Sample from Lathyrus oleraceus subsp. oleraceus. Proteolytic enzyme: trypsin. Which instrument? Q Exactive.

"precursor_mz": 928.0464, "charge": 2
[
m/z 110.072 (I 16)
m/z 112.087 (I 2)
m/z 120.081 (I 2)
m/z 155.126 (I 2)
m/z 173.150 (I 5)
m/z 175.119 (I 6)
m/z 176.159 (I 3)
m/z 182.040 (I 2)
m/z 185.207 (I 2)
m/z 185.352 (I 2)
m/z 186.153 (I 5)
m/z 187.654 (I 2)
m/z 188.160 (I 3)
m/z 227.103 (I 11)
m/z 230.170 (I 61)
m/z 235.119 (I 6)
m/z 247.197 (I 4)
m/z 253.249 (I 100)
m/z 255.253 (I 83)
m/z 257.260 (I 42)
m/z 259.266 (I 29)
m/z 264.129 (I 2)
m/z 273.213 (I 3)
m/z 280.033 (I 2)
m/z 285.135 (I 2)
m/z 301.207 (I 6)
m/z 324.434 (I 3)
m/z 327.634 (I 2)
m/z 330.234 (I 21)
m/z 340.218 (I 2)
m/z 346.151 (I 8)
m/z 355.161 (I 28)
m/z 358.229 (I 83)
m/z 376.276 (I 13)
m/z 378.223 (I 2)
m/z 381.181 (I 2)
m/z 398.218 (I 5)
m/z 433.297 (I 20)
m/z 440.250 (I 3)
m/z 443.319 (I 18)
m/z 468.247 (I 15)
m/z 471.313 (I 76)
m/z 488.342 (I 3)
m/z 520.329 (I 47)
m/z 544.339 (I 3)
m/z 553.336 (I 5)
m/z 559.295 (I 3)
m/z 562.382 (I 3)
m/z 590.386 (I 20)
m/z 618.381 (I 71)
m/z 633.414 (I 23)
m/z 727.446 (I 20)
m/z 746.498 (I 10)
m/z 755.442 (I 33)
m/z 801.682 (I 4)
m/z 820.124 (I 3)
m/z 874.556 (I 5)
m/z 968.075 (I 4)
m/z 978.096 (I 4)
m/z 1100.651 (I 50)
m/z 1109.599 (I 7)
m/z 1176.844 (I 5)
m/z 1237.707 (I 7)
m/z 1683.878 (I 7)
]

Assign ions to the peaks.
y1 +K(+229.16) (376.276), y2 +G (433.297), y3 +S (520.329), y4 +I (633.414), y5 +L (746.498), y6 +Q (874.556), y8 +PE (1100.651), y9 +H (1237.707), b1 +(+229.16)-Q (358.229), b2 +L (471.313), b3 +F (618.381), b4 +H (755.442), b7 +PEQ (1109.599), a1 (330.234), a2 (443.319), a3 (590.386), a4 (727.446), int. PE (227.103), int. HP (235.119), int. FH (285.135), int. PEQ (355.161), int. LFH (398.218), int. PEQL (468.247), immonium H (110.072), immonium F (120.081), cleaved tag (230.170)

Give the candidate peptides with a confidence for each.
#1 (+229.16)-QLFHPEQLISGK(+229.16), probability 0.99

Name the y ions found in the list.
y1, y2, y3, y4, y5, y6, y8 and y9.

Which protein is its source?
Tubulin alpha-1 chain (TUBA1, P46259, Pisum sativum), residues 85 to 96; it is shared, with other genes numbering 6.

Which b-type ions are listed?
b1, b2, b3, b4 and b7.